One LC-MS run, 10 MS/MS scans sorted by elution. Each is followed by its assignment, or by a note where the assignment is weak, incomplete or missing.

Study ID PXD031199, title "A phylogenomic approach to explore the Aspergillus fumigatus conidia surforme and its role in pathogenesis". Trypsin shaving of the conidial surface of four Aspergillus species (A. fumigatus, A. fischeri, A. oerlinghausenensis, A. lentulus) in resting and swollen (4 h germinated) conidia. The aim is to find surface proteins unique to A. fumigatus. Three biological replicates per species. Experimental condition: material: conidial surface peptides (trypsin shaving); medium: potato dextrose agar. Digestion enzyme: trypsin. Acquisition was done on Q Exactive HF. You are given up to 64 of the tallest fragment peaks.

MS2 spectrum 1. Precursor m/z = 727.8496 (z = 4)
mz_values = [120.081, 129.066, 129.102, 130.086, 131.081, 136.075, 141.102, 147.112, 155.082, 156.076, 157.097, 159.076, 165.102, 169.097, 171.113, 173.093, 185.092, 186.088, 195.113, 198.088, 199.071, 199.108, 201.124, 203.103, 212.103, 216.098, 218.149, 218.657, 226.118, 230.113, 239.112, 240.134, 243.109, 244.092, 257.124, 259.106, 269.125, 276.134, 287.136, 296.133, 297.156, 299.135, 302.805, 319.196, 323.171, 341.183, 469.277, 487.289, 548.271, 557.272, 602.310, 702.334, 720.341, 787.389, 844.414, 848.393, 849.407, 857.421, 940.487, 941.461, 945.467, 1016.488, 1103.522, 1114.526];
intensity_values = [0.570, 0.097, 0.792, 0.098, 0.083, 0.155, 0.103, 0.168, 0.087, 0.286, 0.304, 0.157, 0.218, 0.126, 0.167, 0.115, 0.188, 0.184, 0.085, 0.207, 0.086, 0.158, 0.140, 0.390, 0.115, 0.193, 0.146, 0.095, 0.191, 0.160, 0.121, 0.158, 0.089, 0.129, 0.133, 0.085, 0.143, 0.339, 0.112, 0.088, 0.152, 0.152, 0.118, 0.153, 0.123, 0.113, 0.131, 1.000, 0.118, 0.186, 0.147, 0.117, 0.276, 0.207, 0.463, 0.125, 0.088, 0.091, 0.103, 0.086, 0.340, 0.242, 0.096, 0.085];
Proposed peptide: FQKSKEEAGDVANTATQSATGGQDPATAK, very likely
Measured neutral mass: 2907.369 Da
Ion assignments: 487.289 = y5, 129.102 = y1-H2O, 120.081 = imm(F), 844.414 = y9, 945.467 = y10, 276.134 = b2, 1016.488 = y11, 198.088 = TGG-H2O internal, 787.389 = y8, 216.098 = TGG internal, 147.112 = y1, 230.113 = ATG internal, 319.196 = y3, 602.310 = y6, 218.149 = y2, 269.125 = ANT-H2O internal, 201.124 = y2-NH3, 469.277 = y5-H2O, 244.092 = AGD internal, 702.334 = y15++, 212.103 = ATG-H2O internal, 341.183 = PATA internal, 287.136 = ANT internal, 130.086 = y1-NH3, 1103.522 = y12, 243.109 = GGQ internal, 259.106 = b2-NH3

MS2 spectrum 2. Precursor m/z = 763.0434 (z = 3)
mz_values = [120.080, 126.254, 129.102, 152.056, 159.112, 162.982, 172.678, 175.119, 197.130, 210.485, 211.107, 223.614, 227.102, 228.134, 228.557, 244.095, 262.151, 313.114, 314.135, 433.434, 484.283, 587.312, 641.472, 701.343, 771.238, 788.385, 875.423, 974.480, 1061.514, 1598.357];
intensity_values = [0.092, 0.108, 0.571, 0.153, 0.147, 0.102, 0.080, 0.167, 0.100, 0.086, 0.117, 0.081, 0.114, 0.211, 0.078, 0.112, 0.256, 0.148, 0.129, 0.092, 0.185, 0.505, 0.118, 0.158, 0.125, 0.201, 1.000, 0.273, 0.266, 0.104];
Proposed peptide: VQKQPESSVDQSVSSNPVESR, very likely
Measured neutral mass: 2286.108 Da
Ion assignments: 875.423 = y8, 587.312 = y5, 974.480 = y9, 1061.514 = y10, 262.151 = y2, 228.134 = b2, 788.385 = y7, 484.283 = b4, 175.119 = y1, 314.135 = PES internal, 211.107 = b2-NH3, 227.102 = PE internal, 197.130 = PV internal

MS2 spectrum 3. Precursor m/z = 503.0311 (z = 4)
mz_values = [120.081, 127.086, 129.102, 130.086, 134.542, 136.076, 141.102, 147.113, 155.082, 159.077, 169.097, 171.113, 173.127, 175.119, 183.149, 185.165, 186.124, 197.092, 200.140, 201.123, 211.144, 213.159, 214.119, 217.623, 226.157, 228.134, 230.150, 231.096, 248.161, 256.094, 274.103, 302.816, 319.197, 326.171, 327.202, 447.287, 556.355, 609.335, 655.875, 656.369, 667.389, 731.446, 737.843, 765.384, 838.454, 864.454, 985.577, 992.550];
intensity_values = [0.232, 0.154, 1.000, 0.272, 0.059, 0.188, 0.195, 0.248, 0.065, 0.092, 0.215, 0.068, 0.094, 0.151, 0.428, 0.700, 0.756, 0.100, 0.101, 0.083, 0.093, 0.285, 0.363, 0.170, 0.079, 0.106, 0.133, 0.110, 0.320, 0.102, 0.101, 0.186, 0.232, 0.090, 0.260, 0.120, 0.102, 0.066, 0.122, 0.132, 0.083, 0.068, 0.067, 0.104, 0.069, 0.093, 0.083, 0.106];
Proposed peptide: IVNVTGDPIDERGPVKATK, very likely
Source protein: ATP synthase subunit beta (ALT_6873, A0AAN4PNT8)
Measured neutral mass: 2008.095 Da
Ion assignments: 129.102 = y1-H2O, 185.165 = a2, 248.161 = y2, 213.159 = b2, 130.086 = y1-NH3, 327.202 = b3, 147.113 = y1, 319.197 = y3, 230.150 = y2-H2O, 655.875 = y12++, 447.287 = y4, 256.094 = TGD-H2O internal, 274.103 = TGD internal, 326.171 = DPI internal, 985.577 = y9

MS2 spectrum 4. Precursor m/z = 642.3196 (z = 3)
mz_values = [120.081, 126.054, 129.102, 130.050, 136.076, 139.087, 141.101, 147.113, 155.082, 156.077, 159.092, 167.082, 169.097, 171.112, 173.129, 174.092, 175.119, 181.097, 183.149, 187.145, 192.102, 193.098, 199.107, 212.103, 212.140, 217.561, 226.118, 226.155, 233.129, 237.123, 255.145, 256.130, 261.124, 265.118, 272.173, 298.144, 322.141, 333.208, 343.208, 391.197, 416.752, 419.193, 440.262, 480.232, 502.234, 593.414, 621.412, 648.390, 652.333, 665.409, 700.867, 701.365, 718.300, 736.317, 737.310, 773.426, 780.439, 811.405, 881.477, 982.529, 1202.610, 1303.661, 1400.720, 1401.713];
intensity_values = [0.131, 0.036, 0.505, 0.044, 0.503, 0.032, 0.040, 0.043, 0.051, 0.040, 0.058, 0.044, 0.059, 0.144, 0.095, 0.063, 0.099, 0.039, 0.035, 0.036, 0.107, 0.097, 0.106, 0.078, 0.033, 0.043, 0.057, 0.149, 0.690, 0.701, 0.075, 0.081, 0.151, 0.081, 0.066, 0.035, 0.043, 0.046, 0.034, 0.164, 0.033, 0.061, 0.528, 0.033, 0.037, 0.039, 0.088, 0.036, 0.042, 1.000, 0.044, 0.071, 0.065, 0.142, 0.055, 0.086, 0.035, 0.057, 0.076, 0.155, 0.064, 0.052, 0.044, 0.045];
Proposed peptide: TYPYPTGYTTDPKPAPR, near certain
Measured neutral mass: 1923.937 Da
Ion assignments: 665.409 = y6, 237.123 = a2, 233.129 = YP-CO internal, 440.262 = y4, 136.076 = imm(Y), 982.529 = y9, 261.124 = YP internal, 226.155 = PK internal, 171.112 = PT-CO internal, 199.107 = PT internal, 175.119 = y1, 256.130 = PTG internal, 265.118 = b2, 881.477 = y8, 255.145 = y2-NH3, 701.365 = y13++ isotope, 272.173 = y2, 1202.610 = y11, 419.193 = YPTG internal, 169.097 = PA internal, 1303.661 = y12, 333.208 = y6++, 1401.713 = y13 isotope, 1400.720 = y13, 700.867 = y13++, 322.141 = TGY internal, 652.333 = y12++, 141.101 = PA-CO internal, 181.097 = PT-H2O internal, 648.390 = y6-NH3, 780.439 = y7, 343.208 = y3

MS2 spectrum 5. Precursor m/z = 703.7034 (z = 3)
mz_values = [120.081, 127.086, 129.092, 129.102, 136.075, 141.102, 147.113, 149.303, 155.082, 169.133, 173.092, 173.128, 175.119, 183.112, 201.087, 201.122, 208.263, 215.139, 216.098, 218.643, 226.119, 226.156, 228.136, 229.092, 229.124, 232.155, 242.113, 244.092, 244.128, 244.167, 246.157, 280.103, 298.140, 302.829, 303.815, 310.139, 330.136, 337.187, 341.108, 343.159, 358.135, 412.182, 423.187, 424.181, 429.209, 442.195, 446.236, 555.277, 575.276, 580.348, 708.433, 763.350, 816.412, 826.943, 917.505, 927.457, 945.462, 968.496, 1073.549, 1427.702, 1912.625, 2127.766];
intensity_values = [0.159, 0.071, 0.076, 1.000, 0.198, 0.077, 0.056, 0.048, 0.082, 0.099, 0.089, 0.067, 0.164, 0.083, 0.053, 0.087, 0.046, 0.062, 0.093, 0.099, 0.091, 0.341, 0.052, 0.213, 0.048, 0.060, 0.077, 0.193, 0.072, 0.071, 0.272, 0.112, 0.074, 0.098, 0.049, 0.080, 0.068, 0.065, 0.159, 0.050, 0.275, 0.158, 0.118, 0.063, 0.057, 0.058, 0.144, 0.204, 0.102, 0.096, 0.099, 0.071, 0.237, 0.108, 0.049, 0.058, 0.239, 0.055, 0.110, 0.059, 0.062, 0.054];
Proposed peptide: GGNEVPKGPSLKEIQEAEAR, near certain
Measured neutral mass: 2108.088 Da
Ion assignments: 358.135 = b4, 246.157 = y2, 945.462 = y8, 816.412 = y7, 229.092 = b3, 175.119 = y1, 341.108 = b4-NH3, 446.236 = y4, 1073.549 = y9, 826.943 = y15++, 575.276 = y5, 580.348 = PKGPSL internal, 242.113 = GPS internal, 927.457 = y8-H2O, 429.209 = y4-NH3, 343.159 = NEV internal

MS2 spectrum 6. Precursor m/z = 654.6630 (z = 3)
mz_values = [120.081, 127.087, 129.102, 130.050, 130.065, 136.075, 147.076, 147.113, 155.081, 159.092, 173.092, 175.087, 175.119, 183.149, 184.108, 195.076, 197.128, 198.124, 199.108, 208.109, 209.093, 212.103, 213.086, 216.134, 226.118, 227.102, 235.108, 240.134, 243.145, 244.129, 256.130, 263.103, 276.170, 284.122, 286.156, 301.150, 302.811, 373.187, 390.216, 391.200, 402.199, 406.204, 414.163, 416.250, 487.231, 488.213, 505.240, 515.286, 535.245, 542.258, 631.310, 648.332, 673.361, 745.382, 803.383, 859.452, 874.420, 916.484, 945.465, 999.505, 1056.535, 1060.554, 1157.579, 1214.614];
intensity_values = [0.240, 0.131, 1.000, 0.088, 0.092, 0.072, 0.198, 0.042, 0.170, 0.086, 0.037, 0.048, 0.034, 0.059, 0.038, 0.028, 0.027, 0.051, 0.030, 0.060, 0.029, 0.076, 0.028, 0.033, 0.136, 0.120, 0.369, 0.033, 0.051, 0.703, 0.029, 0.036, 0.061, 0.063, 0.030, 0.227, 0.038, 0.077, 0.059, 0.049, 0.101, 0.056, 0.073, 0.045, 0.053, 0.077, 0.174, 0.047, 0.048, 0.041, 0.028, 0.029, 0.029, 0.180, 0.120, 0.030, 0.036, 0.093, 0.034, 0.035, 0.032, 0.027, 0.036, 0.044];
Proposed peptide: SRLTTEDLTAEPIESGSR, very likely
Measured neutral mass: 1960.967 Da
Ion assignments: 745.382 = y7, 803.383 = b7, 402.199 = b7++, 916.484 = b8, 406.204 = y4, 535.245 = y5, 874.420 = y8, 999.505 = b9-H2O, 175.119 = y1, 945.465 = y9, 648.332 = y6, 631.310 = y6-NH3

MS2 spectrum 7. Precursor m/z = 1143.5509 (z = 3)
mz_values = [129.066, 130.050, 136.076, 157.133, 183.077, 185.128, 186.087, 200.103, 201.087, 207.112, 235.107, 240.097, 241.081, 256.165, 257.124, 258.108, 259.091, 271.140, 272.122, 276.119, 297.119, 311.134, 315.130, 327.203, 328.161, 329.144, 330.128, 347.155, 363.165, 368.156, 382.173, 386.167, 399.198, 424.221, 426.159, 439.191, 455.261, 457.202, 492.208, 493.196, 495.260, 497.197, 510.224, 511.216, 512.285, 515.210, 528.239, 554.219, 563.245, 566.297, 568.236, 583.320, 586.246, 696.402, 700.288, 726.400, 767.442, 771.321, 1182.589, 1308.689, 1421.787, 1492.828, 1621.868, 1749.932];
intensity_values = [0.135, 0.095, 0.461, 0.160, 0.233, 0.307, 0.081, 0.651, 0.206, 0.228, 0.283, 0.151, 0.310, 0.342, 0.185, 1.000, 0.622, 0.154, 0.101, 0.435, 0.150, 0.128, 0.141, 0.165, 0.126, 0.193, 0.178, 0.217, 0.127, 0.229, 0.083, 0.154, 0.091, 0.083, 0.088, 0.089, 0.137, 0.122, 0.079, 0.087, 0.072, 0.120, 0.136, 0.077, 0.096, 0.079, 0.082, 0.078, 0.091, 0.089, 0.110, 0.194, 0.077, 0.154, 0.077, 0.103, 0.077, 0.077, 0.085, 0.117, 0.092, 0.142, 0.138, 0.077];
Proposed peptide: ALAAQQLAEQQRIAEQQAAEGQEGAGAEAYAQE, toss-up; or ALAAQQLAEQQRLAEQQAAEGQEGAGAEAYAQE, toss-up
Measured neutral mass: 3427.631 Da
Ion assignments (best match): 258.108 = y2-H2O, 200.103 = AQ internal, 259.091 = y2-NH3, 136.076 = imm(Y), 276.119 = y2, 256.165 = b3, 185.128 = b2, 235.107 = AY internal, 183.077 = AE-H2O internal, 368.156 = EQQ-H2O internal, 207.112 = AY-CO internal, 347.155 = y3, 201.087 = AE internal, 583.320 = b6, 329.144 = y3-H2O, 257.124 = QQ internal, 330.128 = y3-NH3, 327.203 = b4, 157.133 = a2, 386.167 = EQQ internal, 271.140 = AAQ internal, 696.402 = b7, 297.119 = EGQ-H2O internal, 1492.828 = b14, 315.130 = EGQ internal, 1621.868 = b15, 455.261 = b5, 510.224 = y4, 129.066 = GA internal, 363.165 = YAQ internal, 328.161 = AQQ internal, 457.202 = AEQQ internal, 272.122 = AAE internal, 130.050 = y1-H2O, 1421.787 = b13, 563.245 = y5-H2O, 399.198 = AAQQ internal, 566.297 = b6-NH3, 493.196 = y4-NH3, 186.087 = GQ internal, 492.208 = y4-H2O, 767.442 = b8, 1749.932 = b16

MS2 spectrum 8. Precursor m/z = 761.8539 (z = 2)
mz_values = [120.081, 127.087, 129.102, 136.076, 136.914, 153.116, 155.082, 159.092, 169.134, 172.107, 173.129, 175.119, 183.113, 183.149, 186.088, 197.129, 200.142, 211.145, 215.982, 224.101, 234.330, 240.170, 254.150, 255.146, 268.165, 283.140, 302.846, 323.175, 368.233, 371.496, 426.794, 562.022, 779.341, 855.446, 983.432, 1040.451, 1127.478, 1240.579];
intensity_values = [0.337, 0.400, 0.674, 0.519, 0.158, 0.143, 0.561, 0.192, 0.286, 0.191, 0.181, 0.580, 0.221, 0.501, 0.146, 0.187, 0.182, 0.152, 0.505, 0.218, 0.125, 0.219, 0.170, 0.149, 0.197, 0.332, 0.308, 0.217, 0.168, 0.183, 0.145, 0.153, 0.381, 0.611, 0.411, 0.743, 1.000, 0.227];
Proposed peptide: GAGPLSGGFGNGFNDR, very likely
Measured neutral mass: 1521.693 Da
Ion assignments: 1127.478 = y11, 1040.451 = y10, 175.119 = y1, 983.432 = y9, 779.341 = y7, 120.081 = imm(F), 283.140 = b4, 1240.579 = y12, 268.165 = GPL internal, 255.146 = a4, 186.088 = b3

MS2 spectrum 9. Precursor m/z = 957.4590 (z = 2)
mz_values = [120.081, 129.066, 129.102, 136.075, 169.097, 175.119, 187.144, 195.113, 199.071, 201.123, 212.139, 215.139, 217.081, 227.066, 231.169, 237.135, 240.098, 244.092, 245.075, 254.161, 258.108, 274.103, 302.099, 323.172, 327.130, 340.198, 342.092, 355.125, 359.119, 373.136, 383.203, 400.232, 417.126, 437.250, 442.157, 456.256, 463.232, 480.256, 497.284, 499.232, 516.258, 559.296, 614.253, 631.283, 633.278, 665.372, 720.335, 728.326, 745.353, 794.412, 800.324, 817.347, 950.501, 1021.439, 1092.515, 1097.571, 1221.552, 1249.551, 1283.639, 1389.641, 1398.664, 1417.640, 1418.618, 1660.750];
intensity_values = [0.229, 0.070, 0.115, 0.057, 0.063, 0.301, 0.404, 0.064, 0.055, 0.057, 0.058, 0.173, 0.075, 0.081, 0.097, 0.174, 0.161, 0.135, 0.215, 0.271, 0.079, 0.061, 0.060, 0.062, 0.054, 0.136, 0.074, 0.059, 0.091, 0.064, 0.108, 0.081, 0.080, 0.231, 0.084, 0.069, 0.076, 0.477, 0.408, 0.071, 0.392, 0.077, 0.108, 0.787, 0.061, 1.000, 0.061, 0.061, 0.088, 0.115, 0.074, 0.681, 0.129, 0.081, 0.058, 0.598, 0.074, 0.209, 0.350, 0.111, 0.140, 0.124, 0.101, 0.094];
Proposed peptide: PRFDDADFGVEPAPPGAR, near certain
Measured neutral mass: 1912.903 Da
Ion assignments: 665.372 = y7, 631.283 = b5, 817.347 = b7, 1097.571 = y11, 480.256 = y5-NH3, 497.284 = y5, 516.258 = b4, 1283.639 = y13, 175.119 = y1, 254.161 = b2, 120.081 = imm(F), 1249.551 = b11, 237.135 = b2-NH3, 1398.664 = y14, 950.501 = y10, 1417.640 = b13, 794.412 = y8, 1389.641 = a13, 383.203 = y4-NH3, 614.253 = b5-NH3, 1660.750 = y16, 400.232 = y4, 1021.439 = b9, 417.126 = DDAD internal, 800.324 = b7-NH3, 1221.552 = a11, 499.232 = b4-NH3, 129.066 = GA internal, 195.113 = PP internal, 169.097 = PA internal, 323.172 = APPG internal, 302.099 = DDA internal

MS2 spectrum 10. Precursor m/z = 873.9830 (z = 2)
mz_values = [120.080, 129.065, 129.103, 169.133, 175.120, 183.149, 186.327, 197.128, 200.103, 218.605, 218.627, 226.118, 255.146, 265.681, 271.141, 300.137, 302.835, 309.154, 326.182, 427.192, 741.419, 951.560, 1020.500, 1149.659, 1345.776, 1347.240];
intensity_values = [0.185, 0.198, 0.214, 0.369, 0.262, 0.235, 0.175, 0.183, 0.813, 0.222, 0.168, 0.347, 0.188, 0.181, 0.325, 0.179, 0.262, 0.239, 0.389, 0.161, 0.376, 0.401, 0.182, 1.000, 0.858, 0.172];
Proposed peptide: GAAMAPVPTPLPIQEVR, very likely
Measured neutral mass: 1745.951 Da
Ion assignments: 1149.659 = y10, 1345.776 = y12, 200.103 = b3, 951.560 = y8, 741.419 = y6, 169.133 = PV-CO internal, 175.120 = y1, 129.065 = b2, 197.128 = PV internal, 300.137 = MAP internal